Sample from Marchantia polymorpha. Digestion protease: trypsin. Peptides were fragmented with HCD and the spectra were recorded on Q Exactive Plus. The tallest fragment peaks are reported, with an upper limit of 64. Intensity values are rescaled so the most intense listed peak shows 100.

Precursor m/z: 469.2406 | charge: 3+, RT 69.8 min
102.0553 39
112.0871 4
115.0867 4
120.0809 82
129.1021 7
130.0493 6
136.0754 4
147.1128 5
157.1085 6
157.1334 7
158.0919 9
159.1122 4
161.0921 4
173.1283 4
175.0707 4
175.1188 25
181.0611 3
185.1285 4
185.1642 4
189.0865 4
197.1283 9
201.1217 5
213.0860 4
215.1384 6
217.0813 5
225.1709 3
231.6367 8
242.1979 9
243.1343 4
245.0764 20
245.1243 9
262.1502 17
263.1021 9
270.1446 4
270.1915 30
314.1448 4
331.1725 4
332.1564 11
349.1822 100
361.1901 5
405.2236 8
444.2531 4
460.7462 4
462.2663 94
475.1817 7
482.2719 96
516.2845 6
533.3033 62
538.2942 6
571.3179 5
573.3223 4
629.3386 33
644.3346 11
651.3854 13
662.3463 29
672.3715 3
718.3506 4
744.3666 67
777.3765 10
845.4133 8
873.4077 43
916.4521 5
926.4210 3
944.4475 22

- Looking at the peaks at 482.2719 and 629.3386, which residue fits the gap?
  With a residue mass of 147.0684, phenylalanine (F) matches the gap of 147.0667.

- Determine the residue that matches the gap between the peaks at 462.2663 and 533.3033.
  Between the peaks lies a gap of 71.0370, matching alanine (A), for which the residue mass is 71.0371.

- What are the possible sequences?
  RLPDFDEALSSR - 99%

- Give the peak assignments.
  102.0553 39 immonium E
112.0871 4 immonium R-NH3
115.0867 4 n/a
120.0809 82 immonium F
129.1021 7 n/a
130.0493 6 n/a
136.0754 4 n/a
147.1128 5 n/a
157.1085 6 y1-H2O
157.1334 7 internal AL-CO
158.0919 9 y1-NH3
159.1122 4 n/a
161.0921 4 n/a
173.1283 4 internal LS-CO
175.0707 4 internal SS
175.1188 25 y1
181.0611 3 n/a
185.1285 4 internal AL
185.1642 4 n/a
189.0865 4 n/a
197.1283 9 n/a
201.1217 5 internal LS
213.0860 4 internal PD
215.1384 6 n/a
217.0813 5 internal DE-CO
225.1709 3 n/a
231.6367 8 y4²⁺
242.1979 9 a2
243.1343 4 n/a
245.0764 20 internal DE
245.1243 9 y2-NH3
262.1502 17 y2
263.1021 9 internal DF
270.1446 4 n/a
270.1915 30 b2
314.1448 4 n/a
331.1725 4 y3-H2O
332.1564 11 y3-NH3
349.1822 100 y3
361.1901 5 n/a
405.2236 8 n/a
444.2531 4 y4-H2O
460.7462 4 n/a
462.2663 94 y4
475.1817 7 internal PDFD
482.2719 96 b4
516.2845 6 n/a
533.3033 62 y5
538.2942 6 n/a
571.3179 5 n/a
573.3223 4 n/a
629.3386 33 b5
644.3346 11 y6-H2O
651.3854 13 n/a
662.3463 29 y6
672.3715 3 n/a
718.3506 4 n/a
744.3666 67 b6
777.3765 10 y7
845.4133 8 a7
873.4077 43 b7
916.4521 5 a8
926.4210 3 n/a
944.4475 22 b8